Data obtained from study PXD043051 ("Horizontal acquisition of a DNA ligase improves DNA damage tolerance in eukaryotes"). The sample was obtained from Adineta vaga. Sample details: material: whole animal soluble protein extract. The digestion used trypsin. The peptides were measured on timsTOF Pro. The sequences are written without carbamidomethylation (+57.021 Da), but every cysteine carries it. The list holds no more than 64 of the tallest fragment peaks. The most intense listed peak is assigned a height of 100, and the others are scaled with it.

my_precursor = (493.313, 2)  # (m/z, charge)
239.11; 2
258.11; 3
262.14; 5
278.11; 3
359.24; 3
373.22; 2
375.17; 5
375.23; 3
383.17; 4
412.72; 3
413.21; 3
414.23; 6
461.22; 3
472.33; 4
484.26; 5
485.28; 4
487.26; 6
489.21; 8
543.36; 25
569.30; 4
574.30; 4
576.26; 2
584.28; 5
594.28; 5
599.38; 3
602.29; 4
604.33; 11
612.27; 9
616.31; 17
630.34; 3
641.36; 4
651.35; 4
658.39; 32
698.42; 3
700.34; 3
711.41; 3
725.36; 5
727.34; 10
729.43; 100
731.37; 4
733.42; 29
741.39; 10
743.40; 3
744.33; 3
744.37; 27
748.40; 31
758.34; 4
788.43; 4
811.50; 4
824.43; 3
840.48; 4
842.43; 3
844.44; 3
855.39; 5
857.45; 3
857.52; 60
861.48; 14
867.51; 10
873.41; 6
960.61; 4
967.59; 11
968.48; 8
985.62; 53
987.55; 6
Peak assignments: 359.24 (y3 +AIR) | 472.33 (y4 +L) | 543.36 (y5 +A) | 658.39 (y6 +D) | 729.43 (y7 +A) | 857.52 (y8 +K) | 698.42 (b7) | 641.36 (y6-NH3) | 711.41 (y7-H2O) | 985.62 (precursor) | 258.11 (ADA internal)
Best hit: KKADALAIR (confidence 95%)
Mods: none
Elemental formula: C43H80N14O12
Theoretical neutral mass: 984.6080 Da
Order not fixed by the main ion series: I8-R9